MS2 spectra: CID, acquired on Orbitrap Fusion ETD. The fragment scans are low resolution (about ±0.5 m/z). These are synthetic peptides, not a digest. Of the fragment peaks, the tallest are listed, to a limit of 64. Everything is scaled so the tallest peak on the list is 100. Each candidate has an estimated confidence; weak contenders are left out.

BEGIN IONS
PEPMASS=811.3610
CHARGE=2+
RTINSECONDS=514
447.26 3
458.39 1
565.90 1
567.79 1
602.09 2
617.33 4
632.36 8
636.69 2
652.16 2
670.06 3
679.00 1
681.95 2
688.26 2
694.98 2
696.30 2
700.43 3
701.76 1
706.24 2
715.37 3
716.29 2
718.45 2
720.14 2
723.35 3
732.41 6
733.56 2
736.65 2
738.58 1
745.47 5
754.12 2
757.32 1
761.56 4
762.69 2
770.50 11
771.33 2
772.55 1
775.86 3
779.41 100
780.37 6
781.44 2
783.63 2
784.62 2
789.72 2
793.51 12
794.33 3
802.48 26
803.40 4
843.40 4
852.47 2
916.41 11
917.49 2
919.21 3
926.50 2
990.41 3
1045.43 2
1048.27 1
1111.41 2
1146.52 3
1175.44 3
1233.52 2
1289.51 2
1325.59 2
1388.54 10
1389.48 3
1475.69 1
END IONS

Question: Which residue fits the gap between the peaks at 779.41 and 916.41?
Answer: The two peaks differ by 137.00; this matches histidine (H), residue mass 137.06.

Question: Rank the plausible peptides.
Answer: GTTESTEHM(ox)GQNVSK
Assignment confidence: near certain, 99%

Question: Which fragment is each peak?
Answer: 447.26 y4, 617.33 y11 2+, 632.36 y6, 706.24 b7, 723.35 y13-H2O 2+, 732.41 y13 2+, 779.41 y7, 780.37 y7 isotope, 802.48 precursor-H2O 2+, 843.40 b8, 916.41 y8, 917.49 y8 isotope, 990.41 b9, 1045.43 y9, 1146.52 y10, 1175.44 b11, 1289.51 b12, 1388.54 b13, 1389.48 b13 isotope

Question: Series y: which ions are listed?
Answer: y4, y6, y7, y8, y9, y10, y11 and y13.

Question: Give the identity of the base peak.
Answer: The annotation at m/z 779.41 is y7, which stands for the last 7 residues (MGQNVSK), charge 1+.

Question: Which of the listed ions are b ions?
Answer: b7, b8, b9, b11, b12 and b13.

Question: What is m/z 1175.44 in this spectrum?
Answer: The signal at m/z 1175.44 corresponds to b11, namely the first 11 residues (GTTESTEHMGQ), charge 1+.